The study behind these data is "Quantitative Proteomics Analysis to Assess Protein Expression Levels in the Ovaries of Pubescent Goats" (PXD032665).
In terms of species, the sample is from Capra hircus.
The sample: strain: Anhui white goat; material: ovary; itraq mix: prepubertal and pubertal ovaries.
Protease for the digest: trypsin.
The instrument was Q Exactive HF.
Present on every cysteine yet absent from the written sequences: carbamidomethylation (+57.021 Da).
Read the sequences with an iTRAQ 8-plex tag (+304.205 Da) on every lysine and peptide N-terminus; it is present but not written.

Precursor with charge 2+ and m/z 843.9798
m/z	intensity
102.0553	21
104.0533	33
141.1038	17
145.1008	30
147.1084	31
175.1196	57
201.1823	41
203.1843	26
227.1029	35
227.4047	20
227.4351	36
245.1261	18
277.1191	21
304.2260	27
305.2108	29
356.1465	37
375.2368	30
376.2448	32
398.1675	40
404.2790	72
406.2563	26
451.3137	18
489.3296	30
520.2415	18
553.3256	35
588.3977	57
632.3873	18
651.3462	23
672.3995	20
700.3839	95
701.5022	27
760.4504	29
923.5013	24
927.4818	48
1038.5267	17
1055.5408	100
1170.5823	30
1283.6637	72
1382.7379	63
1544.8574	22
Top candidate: VLDQYIFELSR, probability 90%
PTMs: only the fixed ones
Molecular formula: C71[13C]7H123N18[15N]O22
Monoisotopic mass: 1685.9295 Da
Measured neutral mass: 1685.945 Da
Labelled peaks:
102.0553 → imm(E)
175.1196 → y1
245.1261 → y2-NH3
305.2108 → cleaved tag
375.2368 → y3
404.2790 → b1
520.2415 → LDQY internal
632.3873 → b3
651.3462 → y5
760.4504 → b4
923.5013 → b5
927.4818 → y7
1038.5267 → y8-NH3
1055.5408 → y8
1170.5823 → y9
1283.6637 → y10